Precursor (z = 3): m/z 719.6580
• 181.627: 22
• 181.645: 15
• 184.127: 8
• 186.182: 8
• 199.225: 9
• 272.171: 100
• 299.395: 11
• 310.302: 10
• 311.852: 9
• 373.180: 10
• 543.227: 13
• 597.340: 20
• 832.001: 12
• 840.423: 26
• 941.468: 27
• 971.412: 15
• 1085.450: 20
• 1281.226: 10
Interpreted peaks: 272.17 = y2 | 373.18 = b3 | 543.23 = b10++ | 597.34 = y5 | 840.42 = y8 | 941.47 = y9 | 971.41 = b9 | 1085.45 = b10
Likeliest peptide: RSEPNADSNNMTGGEPIDPR
Probability correct: 0.90
Molecular formula: C85H137N29O35S; Precursor error: -1.4 ppm; Species: Saccharomyces cerevisiae; Neutral mass: 2155.952 Da

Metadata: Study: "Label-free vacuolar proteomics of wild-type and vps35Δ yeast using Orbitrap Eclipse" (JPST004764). Organism(s): Saccharomyces cerevisiae. Conditions of this sample: strain: BY4741; material: isolated vacuoles; genotype: vps35 deletion; time: stationary phase. Protease: trypsin. Instrument and fragmentation method: Orbitrap Eclipse, HCD.